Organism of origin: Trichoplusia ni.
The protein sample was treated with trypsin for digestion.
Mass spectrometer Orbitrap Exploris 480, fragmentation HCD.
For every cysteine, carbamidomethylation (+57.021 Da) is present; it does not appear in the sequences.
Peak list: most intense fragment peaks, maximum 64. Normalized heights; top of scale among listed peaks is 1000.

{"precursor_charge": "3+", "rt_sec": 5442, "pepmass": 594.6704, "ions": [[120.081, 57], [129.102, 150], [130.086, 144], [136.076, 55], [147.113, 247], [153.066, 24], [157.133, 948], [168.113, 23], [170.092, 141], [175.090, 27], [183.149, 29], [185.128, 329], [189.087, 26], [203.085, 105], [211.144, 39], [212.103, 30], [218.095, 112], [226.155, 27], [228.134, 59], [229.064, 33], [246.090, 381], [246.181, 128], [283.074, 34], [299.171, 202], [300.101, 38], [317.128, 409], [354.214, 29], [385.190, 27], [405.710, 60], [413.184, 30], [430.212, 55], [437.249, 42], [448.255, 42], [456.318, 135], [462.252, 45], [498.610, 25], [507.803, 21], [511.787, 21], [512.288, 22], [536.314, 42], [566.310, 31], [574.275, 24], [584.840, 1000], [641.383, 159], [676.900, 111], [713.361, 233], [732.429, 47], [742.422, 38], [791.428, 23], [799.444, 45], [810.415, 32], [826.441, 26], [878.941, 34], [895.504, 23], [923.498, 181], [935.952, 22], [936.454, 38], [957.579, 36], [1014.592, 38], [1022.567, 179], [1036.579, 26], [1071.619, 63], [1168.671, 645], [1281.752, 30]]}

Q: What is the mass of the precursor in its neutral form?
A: From (m/z − 1.00728) × 3 we get 1780.989 Da.

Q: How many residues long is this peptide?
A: 17 residues.

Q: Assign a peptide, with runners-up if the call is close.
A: ALNMAIPGGPKFEPLVK
Match confidence: 99%

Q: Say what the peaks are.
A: F immonium = 120.081; y1-H2O+ = 129.102; y1-NH3+ = 130.086; y1+ = 147.113; a2+ = 157.133; int(MA-CO) = 175.090; int(IP-CO) = 183.149; b2+ = 185.128; int(MA) = 203.085; int(IP) = 211.144; int(PGG) = 212.103; int(NM-CO) = 218.095; int(PK) = 226.155; int(LN) = 228.134; int(NM) = 246.090; y2+ = 246.181; b3+ = 299.171; int(NMA) = 317.128; b4-NH3+ = 413.184; b4+ = 430.212; int(PGGPK) = 437.249; y4+ = 456.318; y9++ = 507.803; y10++ = 536.314; y11++ = 584.840; y12++ = 641.383; y13++ = 676.900; y6+ = 732.429; y14++ = 742.422; y15++ = 799.444; y8+ = 957.579; y9+ = 1014.592; y10+ = 1071.619; y11+ = 1168.671; y12+ = 1281.752

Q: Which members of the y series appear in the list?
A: y1, y2, y4, y6, y8, y9, y10, y11, y12, y13, y14 and y15.

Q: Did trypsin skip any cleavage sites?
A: 1 left uncut: after K11.